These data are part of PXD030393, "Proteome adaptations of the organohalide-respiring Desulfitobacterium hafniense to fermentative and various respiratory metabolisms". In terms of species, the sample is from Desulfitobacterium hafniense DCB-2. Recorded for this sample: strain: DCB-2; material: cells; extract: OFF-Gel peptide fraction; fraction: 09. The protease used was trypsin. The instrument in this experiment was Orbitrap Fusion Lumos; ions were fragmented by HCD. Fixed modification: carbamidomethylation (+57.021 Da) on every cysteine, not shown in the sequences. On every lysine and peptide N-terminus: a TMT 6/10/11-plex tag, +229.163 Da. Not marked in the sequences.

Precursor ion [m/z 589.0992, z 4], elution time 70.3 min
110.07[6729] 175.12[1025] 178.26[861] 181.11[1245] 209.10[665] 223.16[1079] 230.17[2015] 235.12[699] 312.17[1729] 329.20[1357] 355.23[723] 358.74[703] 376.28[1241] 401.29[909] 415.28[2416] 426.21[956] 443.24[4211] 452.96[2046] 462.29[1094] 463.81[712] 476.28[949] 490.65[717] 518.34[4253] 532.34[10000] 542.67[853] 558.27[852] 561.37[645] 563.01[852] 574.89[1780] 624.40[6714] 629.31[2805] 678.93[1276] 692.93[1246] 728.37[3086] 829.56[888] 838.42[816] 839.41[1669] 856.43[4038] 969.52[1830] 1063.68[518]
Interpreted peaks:
y1 +R 175.12
y3 +PG 329.20
y4 +N 443.24
y5 +D 558.27
y6 +A 629.31
y7 +V 728.37
y8 +Q 856.43
y9 +I 969.52
b2 2+ +EK 358.74
b3 +L 829.56
b3 2+ 415.28
b4 2+ +P 463.81
b5 +H 1063.68
b5 2+ 532.34
b5 3+ 355.23
b7 2+ +IA 624.40
b8 2+ +H 692.93
b8 3+ 462.29
b10 3+ +IQ 542.67
y3-NH3 312.17
y4-NH3 426.21
y8-H2O 838.42
y8-NH3 839.41
int(AH-CO) 181.11
int(AH) 209.10
int(PH) 235.12
immonium H 110.07
whole tag 230.17
Sequences that fit: {"EKLPHIAHIQVADNPGR": 0.99}
Modifications: only the fixed ones; Chemical formula: C99[13C]8H175N29[15N]2O28; Monoisotopic mass: 2352.3432 Da; Precursor error: +10.4 ppm; Bond coverage: 13 of 16; Species: Desulfitobacterium hafniense